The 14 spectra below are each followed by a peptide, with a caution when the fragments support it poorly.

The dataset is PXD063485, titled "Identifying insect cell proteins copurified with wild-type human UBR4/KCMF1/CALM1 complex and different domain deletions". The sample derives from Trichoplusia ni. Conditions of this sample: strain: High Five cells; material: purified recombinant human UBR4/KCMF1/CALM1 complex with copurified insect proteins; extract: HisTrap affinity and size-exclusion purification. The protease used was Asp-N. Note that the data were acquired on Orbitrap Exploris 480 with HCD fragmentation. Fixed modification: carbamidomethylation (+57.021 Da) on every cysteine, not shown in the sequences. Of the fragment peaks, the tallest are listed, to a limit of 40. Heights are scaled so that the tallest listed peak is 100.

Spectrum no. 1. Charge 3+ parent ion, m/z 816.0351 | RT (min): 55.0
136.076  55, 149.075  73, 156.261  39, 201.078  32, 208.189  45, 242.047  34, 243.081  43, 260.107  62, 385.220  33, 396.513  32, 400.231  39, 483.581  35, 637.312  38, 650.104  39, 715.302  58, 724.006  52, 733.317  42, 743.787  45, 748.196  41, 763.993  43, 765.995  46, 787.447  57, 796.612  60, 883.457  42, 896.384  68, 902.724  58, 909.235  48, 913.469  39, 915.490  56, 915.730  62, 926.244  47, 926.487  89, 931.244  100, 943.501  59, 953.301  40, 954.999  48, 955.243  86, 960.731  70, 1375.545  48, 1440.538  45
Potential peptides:
  DKRSQSIQQSDNYYEDGHLY	90%
Mods: none
Elemental formula: C104H152N30O39
Source protein: Dedicator of cytokinesis protein 3 isoform X1 (LOC113502591, A0A7E5WH49)
Ion assignments:
m/z 136.076: immonium Y
m/z 400.231: b3
m/z 637.312: b11++
m/z 715.302: y6-H2O
m/z 733.317: y6
m/z 743.787: y12-NH3++
m/z 896.384: y7
m/z 943.501: b8
m/z 1375.545: y11

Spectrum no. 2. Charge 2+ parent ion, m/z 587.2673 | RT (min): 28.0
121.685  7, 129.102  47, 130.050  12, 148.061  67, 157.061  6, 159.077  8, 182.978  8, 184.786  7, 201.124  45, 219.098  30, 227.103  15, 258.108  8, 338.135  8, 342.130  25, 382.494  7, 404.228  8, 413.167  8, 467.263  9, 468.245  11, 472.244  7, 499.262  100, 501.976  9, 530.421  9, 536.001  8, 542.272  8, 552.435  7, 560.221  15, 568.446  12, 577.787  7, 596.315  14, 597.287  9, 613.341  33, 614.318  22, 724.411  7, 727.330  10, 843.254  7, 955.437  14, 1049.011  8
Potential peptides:
  DLKQEPEDAE	90%
Mods: none
Elemental formula: C48H76N12O22
Ion assignments:
m/z 130.050: y1-H2O
m/z 148.061: y1
m/z 201.124: a2
m/z 219.098: y2
m/z 342.130: int(PED)
m/z 413.167: int(PEDA)
m/z 467.263: b4-H2O
m/z 468.245: b4-NH3
m/z 560.221: y5
m/z 597.287: b5-NH3
m/z 614.318: b5
m/z 955.437: b8

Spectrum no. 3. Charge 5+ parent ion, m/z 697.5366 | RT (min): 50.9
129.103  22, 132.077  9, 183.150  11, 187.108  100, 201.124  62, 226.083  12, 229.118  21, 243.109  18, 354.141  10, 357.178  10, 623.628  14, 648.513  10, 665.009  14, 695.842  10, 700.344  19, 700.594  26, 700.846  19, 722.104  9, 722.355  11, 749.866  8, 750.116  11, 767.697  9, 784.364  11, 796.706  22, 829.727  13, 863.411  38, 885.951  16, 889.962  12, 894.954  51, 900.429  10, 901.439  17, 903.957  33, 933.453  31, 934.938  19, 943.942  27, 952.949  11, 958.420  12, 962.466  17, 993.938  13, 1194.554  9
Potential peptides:
  DLQNQSPLTVSSVKASSSSSNSKDGAKDSNKDMA	90%
Mods: none
Elemental formula: C139H235N43O59S
Source protein: HECT-type E3 ubiquitin transferase (LOC113492745, A0A7E5VD20)
Ion assignments:
m/z 201.124: a2
m/z 229.118: b2
m/z 357.178: b3
m/z 767.697: y23+++
m/z 796.706: y24+++
m/z 829.727: y25+++
m/z 863.411: y26+++
m/z 933.453: y28+++
m/z 958.420: y19++
m/z 962.466: y29+++
m/z 993.938: y20++
m/z 1194.554: y24++

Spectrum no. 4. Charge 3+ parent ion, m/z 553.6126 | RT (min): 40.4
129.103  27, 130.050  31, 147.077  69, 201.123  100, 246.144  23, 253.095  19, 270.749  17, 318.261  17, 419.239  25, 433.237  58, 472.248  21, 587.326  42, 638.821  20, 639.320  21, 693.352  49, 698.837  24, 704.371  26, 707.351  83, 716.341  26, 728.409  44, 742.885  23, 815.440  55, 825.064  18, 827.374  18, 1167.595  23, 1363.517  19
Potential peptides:
  DLQRSSKQAFDHVQ	90%
Mods: none
Elemental formula: C70H111N23O24
Source protein: Ankyrin-1-like isoform X1 (LOC113497879, A0A7E5VYS0)
Ion assignments:
m/z 130.050: y1-NH3
m/z 147.077: y1
m/z 201.123: a2
m/z 246.144: y2
m/z 253.095: int(DH)
m/z 472.248: b8++
m/z 638.821: b11++
m/z 639.320: b11++ M+1
m/z 698.837: b12-NH3++
m/z 707.351: b12++
m/z 716.341: y6
m/z 815.440: b7
m/z 827.374: y7-NH3

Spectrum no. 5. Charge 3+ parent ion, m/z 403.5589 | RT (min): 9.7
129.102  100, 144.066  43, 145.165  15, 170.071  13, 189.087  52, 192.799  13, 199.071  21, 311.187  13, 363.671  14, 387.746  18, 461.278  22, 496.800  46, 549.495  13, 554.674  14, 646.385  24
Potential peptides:
  DTAFKKQDKK	90%
Mods: none
Elemental formula: C53H89N15O17
Source protein: 26S proteasome non-ATPase regulatory subunit 2 (LOC113499000, A0A7E5W4C9)
Ion assignments:
m/z 129.102: y1-H2O
m/z 189.087: a2
m/z 199.071: b2-H2O
m/z 387.746: y6++
m/z 461.278: y7++
m/z 496.800: y8++
m/z 646.385: y5

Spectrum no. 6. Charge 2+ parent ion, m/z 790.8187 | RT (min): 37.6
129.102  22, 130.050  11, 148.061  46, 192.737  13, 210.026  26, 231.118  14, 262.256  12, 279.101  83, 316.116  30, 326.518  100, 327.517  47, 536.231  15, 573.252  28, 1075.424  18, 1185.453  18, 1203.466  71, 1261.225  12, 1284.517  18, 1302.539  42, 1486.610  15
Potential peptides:
  DKEAEGEEGEEVME	90%
Mods: none
Elemental formula: C62H97N15O31S
Source protein: Coatomer subunit alpha (LOC113495443, A0A7E5VNQ1)
Ion assignments:
m/z 130.050: y1-H2O
m/z 148.061: y1
m/z 231.118: int(VM)
m/z 279.101: y2
m/z 316.116: int(EGE)
m/z 573.252: b5
m/z 1185.453: b11-H2O
m/z 1203.466: b11
m/z 1284.517: b12-H2O
m/z 1302.539: b12

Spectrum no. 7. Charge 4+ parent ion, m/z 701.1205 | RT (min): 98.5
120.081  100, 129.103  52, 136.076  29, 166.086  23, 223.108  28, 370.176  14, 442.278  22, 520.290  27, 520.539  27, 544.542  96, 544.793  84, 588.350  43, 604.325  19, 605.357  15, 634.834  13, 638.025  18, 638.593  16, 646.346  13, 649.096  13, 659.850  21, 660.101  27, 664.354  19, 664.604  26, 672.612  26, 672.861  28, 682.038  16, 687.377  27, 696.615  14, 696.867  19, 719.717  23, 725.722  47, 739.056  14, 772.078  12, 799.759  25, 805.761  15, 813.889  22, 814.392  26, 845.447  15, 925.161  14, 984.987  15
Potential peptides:
  DRRPPVILLDSAARPRDMDGVTFGF	90%
Mods: none
Elemental formula: C123H197N37O36S
Ion assignments:
m/z 120.081: immonium F
m/z 166.086: y1
m/z 223.108: y2
m/z 370.176: y3
m/z 588.350: b10++
m/z 605.357: b16+++
m/z 687.377: b18+++
m/z 696.615: p-H2O++++
m/z 696.867: p-NH3++++
m/z 725.722: b19+++
m/z 813.889: y15++
m/z 814.392: y15++ M+1

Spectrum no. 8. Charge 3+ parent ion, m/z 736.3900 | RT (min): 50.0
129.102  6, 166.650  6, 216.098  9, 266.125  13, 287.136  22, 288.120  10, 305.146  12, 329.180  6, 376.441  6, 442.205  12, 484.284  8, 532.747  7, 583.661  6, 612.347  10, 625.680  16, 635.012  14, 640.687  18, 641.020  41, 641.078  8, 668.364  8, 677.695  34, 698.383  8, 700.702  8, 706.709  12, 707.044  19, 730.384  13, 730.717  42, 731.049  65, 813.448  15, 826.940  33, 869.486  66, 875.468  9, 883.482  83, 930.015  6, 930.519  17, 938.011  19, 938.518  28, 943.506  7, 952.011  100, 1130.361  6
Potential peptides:
  DVIRQPLTQTERSQLHQSA	90%
Mods: none
Elemental formula: C92H155N31O32
Source protein: L-lactate dehydrogenase (LOC113506948, A0A5H1ZR53)
Ion assignments:
m/z 216.098: int(SQ)
m/z 266.125: int(HQ)
m/z 287.136: y3-H2O
m/z 288.120: y3-NH3
m/z 305.146: y3
m/z 329.180: int(SQL)
m/z 442.205: y4
m/z 484.284: b4
m/z 612.347: b5
m/z 730.384: p-H2O+++
m/z 730.717: p-NH3+++
m/z 731.049: p-NH3+++ M+1
m/z 826.940: b14++
m/z 883.482: b15++
m/z 943.506: b16-NH3++
m/z 952.011: b16++

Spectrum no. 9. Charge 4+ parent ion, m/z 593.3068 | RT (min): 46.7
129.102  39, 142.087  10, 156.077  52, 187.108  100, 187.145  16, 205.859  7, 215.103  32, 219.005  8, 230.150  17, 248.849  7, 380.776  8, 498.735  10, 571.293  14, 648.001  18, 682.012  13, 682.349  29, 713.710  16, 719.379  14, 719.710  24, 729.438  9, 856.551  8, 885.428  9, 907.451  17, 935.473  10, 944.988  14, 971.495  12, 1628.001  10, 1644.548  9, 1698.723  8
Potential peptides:
  DVITKQTNESLKQQCEKALH	90%
Mods: only the fixed ones
Elemental formula: C99H168N30O35S
Source protein: Disks large homolog 5 (LOC113497825, A0A7E5VZ57)
Ion assignments:
m/z 156.077: y1
m/z 187.108: a2
m/z 215.103: b2
m/z 230.150: int(TK)
m/z 498.735: y8-NH3++
m/z 571.293: y9++
m/z 648.001: y16+++
m/z 719.379: y18+++
m/z 719.710: y18+++ M+1
m/z 885.428: y7
m/z 907.451: y15++
m/z 971.495: y16++

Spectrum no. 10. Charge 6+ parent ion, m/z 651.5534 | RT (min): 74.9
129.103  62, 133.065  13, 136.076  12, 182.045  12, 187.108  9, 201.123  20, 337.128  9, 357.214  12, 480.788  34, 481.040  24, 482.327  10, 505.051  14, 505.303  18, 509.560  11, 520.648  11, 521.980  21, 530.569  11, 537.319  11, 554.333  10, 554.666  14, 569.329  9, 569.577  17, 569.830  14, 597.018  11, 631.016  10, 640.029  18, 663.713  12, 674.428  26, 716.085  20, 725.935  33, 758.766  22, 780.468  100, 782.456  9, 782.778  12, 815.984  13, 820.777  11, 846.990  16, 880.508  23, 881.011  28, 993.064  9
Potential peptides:
  DLKPAPPLRRERKPAPPPQEAPDVVADRRPPVILL	60%
Ion assignments:
m/z 201.123: a2
m/z 357.214: b3
m/z 482.327: y8++
m/z 520.648: y14+++
m/z 674.428: y12++
m/z 758.766: b20+++
m/z 780.468: y14++
m/z 815.984: y15++
m/z 880.508: y16++
m/z 881.011: y16++ M+1
m/z 993.064: y18++

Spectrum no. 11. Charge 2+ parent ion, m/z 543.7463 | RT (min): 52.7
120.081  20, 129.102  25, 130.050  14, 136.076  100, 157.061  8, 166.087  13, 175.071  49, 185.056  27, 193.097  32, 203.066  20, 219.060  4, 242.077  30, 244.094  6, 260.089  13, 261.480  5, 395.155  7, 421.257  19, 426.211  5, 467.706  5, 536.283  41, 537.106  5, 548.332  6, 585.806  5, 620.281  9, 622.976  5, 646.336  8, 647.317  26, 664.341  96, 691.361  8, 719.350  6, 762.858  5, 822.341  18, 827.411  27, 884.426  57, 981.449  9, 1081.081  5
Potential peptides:
  DSGYQDRVF	99%
Mods: none
Elemental formula: C47H67N13O17
Source protein: Cyclin-dependent kinase 9 (LOC113505617, A0A7E5WUI6)
Ion assignments:
m/z 120.081: immonium F
m/z 136.076: immonium Y
m/z 166.087: y1
m/z 175.071: a2
m/z 185.056: b2-H2O
m/z 203.066: b2
m/z 242.077: b3-H2O
m/z 244.094: int(QD)
m/z 260.089: b3
m/z 421.257: y3
m/z 536.283: y4
m/z 646.336: y5-H2O
m/z 647.317: y5-NH3
m/z 664.341: y5
m/z 822.341: b7
m/z 827.411: y6
m/z 884.426: y7

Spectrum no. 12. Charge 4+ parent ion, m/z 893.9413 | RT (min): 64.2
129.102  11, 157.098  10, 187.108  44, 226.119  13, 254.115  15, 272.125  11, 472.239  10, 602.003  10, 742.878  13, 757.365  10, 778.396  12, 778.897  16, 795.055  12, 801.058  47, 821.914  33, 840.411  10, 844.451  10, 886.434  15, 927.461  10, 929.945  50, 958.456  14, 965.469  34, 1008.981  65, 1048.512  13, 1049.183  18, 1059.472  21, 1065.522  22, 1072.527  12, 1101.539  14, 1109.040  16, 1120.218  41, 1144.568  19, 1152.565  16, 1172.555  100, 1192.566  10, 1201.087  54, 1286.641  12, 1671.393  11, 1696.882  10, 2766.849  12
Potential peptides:
  DVGSAAERSEGLPSSLSASESASPARAPAQRDSELS	90%
Mods: none
Elemental formula: C144H238N46O60
Source protein: Neurobeachin isoform X1 (LOC113502961, A0A7E5WIJ5)
Ion assignments:
m/z 129.102: int(VG-CO)
m/z 157.098: int(VG)
m/z 187.108: a2
m/z 254.115: b3-H2O
m/z 272.125: b3
m/z 472.239: int(PSSLS)
m/z 742.878: y14++
m/z 778.396: y15++
m/z 778.897: y15++ M+1
m/z 801.058: y24+++
m/z 821.914: y16++
m/z 840.411: y34++++
m/z 886.434: y17++
m/z 929.945: y18++
m/z 965.469: y19++
m/z 1008.981: y20++
m/z 1048.512: y31+++
m/z 1059.472: b11
m/z 1065.522: y21++
m/z 1109.040: y22++
m/z 1120.218: y34+++
m/z 1144.568: a12
m/z 1152.565: y23++
m/z 1172.555: b12
m/z 1192.566: y24-NH3++
m/z 1201.087: y24++

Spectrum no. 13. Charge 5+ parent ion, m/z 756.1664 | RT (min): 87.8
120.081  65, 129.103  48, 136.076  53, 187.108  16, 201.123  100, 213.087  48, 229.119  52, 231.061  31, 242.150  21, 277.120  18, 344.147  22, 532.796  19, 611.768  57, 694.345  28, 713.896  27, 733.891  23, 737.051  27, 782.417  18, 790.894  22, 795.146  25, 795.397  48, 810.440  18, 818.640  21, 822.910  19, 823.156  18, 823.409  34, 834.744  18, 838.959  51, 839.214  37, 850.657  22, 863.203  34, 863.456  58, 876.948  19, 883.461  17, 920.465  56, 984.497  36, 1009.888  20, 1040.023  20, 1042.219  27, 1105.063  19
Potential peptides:
  DDLQQSGKEQFEYLQQSATDKASDLQRSSKQAF	90%
Mods: none
Elemental formula: C160H250N46O60
Source protein: Ankyrin-1-like isoform X1 (LOC113497879, A0A7E5VYS0)
Ion assignments:
m/z 120.081: immonium F
m/z 136.076: immonium Y
m/z 231.061: b2
m/z 344.147: b3
m/z 532.796: y9++
m/z 737.051: y20+++
m/z 876.948: y16++
m/z 920.465: y17++
m/z 984.497: y18++
m/z 1105.063: y20++

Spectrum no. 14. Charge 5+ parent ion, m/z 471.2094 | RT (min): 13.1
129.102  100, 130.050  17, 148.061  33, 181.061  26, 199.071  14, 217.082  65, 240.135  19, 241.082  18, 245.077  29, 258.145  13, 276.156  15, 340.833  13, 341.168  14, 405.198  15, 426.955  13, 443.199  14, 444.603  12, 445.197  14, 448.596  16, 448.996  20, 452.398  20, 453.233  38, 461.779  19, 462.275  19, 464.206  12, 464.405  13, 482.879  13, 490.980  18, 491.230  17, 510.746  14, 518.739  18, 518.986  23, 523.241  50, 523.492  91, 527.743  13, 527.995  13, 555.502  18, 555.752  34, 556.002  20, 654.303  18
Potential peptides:
  DEEEEKKEGEEDKKEDEKE	90%
Mods: none
Elemental formula: C94H150N24O46
Source protein: Heat shock protein 83 (LOC113496266, A0A7E5VSK5)
Ion assignments:
m/z 130.050: y1-H2O
m/z 148.061: y1
m/z 217.082: a2
m/z 245.077: b2
m/z 258.145: y2-H2O
m/z 276.156: y2
m/z 340.833: y8+++
m/z 341.168: y8+++ M+1
m/z 405.198: y3
m/z 453.233: y7++
m/z 510.746: y8++